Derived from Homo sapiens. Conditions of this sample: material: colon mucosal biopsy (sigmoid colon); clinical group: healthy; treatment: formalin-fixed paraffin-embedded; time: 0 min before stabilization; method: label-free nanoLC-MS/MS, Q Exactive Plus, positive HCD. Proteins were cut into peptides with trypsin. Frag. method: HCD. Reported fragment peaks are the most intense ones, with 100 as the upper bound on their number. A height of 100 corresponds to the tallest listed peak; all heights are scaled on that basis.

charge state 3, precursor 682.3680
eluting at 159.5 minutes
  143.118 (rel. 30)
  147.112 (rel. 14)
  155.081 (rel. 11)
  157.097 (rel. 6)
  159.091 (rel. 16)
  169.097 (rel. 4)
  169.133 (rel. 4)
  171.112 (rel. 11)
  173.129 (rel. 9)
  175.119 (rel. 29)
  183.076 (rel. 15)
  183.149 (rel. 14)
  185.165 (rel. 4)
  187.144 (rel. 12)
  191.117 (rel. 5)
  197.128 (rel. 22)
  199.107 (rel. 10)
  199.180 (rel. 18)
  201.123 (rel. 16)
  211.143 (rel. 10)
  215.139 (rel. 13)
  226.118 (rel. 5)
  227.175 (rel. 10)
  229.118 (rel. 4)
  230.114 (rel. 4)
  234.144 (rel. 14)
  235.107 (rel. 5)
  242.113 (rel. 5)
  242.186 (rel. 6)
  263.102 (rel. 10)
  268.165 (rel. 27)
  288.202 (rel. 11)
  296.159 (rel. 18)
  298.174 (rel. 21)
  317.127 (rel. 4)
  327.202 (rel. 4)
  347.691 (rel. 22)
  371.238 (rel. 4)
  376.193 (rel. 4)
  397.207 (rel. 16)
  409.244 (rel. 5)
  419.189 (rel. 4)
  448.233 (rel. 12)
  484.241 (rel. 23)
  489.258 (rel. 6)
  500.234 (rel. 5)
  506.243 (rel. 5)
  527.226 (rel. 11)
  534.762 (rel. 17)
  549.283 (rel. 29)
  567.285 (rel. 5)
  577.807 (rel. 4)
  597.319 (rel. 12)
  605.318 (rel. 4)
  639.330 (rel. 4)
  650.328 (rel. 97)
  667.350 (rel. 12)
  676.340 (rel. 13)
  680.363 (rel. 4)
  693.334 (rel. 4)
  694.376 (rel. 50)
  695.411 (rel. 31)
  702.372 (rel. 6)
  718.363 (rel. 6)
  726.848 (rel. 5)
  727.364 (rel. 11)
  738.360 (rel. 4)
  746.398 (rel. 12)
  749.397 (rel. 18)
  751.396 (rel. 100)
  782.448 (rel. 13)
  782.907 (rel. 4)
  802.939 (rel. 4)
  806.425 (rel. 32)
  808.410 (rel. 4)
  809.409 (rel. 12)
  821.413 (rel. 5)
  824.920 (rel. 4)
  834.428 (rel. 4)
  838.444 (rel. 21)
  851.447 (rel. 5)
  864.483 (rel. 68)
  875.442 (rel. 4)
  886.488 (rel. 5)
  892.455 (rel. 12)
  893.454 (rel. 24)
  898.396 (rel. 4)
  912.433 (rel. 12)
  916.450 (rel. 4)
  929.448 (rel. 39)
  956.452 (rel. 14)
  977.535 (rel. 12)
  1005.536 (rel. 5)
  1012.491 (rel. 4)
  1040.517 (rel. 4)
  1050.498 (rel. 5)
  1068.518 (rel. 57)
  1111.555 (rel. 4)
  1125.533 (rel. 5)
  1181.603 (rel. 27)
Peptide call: FDIKSFC[Carbamidomethyl]K[Acetyl]ILGPLSYSK
Probability correct: 0.85
Could also be: [Acetyl]-FDIKSFC[Carbamidomethyl]KILGPLSYSK, probability 0.10
The fragments leave the site open.
PTMs: carbamidomethylation on C7 and acetylation on K8 | Molecular formula: C96H149N21O26S | Mass error: +5.8 ppm | From protein: Lumican (LUM, P51884) | Residues: 289-305 | Neutral mass: 2044.082 Da
Annotated peaks, assuming the first: imm K(ac) 143.12 | y1 147.11 | y3^2+ 199.11 | y2 234.14 | a2 235.11 | b2 263.10 | int(LGP) 268.17 | b5^2+ 296.16 | int(PLS) 298.17 | y6^2+ 347.69 | y3 397.21 | y4 484.24 | b8^2+ 534.76 | y5 597.32 | b10-17^2+ 639.33 | b11-18^2+ 667.35 | y6 694.38 | y7 751.40 | y8 864.48 | a8 1040.52 | b8-18 1050.50 | b8 1068.52 | b9 1181.60